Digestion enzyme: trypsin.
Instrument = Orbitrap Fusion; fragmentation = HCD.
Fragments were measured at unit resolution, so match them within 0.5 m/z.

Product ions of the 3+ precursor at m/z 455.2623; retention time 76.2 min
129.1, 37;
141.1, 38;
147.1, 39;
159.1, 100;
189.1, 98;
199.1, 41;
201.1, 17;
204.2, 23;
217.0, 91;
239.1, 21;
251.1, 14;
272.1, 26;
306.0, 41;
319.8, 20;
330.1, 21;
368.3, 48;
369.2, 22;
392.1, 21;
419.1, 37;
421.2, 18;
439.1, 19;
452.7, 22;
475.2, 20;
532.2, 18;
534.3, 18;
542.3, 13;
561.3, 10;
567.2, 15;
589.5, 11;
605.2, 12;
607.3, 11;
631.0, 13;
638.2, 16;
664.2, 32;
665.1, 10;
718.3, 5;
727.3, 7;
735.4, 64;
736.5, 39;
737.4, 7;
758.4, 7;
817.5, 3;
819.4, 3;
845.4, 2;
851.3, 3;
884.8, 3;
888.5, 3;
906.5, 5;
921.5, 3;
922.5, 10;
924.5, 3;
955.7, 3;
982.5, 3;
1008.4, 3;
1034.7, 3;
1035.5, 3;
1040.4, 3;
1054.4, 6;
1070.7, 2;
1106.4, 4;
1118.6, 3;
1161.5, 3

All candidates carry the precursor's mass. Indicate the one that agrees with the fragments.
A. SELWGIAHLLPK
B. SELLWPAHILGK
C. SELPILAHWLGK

Candidate B. Matched ions (b and y): 5 for A, 12 for B and 6 for C.

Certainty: near certain, 99%
Explained peaks:
mz,ion
147.1,y1
204.2,y2
638.2,y6
319.8,y6^2
735.4,y7
368.3,y7^2
921.5,y8
1034.7,y9
217.0,b2
330.1,b3
129.1,y1-H2O
199.1,b2-H2O
189.1,a2
159.1,imm. W
736.5,y7 13C